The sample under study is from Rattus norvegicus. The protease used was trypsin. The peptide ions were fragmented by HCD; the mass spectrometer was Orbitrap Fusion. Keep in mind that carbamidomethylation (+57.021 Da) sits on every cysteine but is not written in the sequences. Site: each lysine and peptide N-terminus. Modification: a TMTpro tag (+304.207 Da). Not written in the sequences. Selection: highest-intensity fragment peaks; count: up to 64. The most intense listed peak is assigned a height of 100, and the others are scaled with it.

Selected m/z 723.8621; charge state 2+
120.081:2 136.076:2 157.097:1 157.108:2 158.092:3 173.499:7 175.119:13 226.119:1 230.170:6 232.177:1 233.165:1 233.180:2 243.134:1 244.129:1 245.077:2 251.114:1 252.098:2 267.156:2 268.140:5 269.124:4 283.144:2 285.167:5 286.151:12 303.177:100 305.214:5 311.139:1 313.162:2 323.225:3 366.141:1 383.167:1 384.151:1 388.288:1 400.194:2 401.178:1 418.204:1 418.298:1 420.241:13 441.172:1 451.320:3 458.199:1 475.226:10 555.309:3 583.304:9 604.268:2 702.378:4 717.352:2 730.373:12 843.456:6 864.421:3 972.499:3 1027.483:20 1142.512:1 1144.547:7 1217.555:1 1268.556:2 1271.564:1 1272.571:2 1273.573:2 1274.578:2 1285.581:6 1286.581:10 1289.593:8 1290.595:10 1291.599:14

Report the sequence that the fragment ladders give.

Neutral mass 1445.710 Da (precursor m/z 723.8621, 2+).

Series: y; read from: C-terminus; start: water plus a proton (19.018):
y1 175.119: +156.101 = R
y2 303.177: +128.058 = Q
y3 418.204: +115.027 = D
y4 475.226: +57.022 = G
y5 604.268: +129.042 = E
y6 717.352: +113.084 = L/I
y7 864.421: +147.069 = F
y8 1027.483: +163.062 = Y
From the final y ion to the full peptide (MH+): 419.23 = D with the terminal +304.21

In the b series, reading runs from the N-terminus and begins at a proton (1.007):
b1 420.241: +419.234 = D with the terminal +304.21
b2 583.304: +163.063 = Y
b3 730.373: +147.069 = F
b4 843.456: +113.083 = L/I
b5 972.499: +129.043 = E
b7 1144.547: +172.048 = a gap consistent with D + G
Whole peptide (MH+, less water) minus the last b ion: 284.16 = a gap consistent with Q + R

The peptide DYFLEGDQR is the match, with a theoretical mass of 1445.711 Da. Caveat: nothing in these steps tells L from I.

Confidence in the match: near certain, 99%
Annotated peaks: 303.177 [y2] | 1027.483 [y8] | 175.119 [y1] | 420.241 [b1] | 286.151 [y2-NH3] | 730.373 [b3] | 475.226 [y4] | 583.304 [b2] | 1144.547 [b7] | 843.456 [b4] | 285.167 [y2-H2O] | 305.214 [tag ion] | 702.378 [a3] | 972.499 [b5] | 555.309 [a2] | 864.421 [y7] | 158.092 [y1-NH3] | 157.108 [y1-H2O] | 120.081 [immonium F] | 717.352 [y6] | 604.268 [y5] | 136.076 [immonium Y] | 400.194 [y3-H2O] | 283.144 [YF-CO internal] | 243.134 [LE internal] | 401.178 [y3-NH3] | 458.199 [y4-NH3] | 311.139 [YF internal] | 418.204 [y3]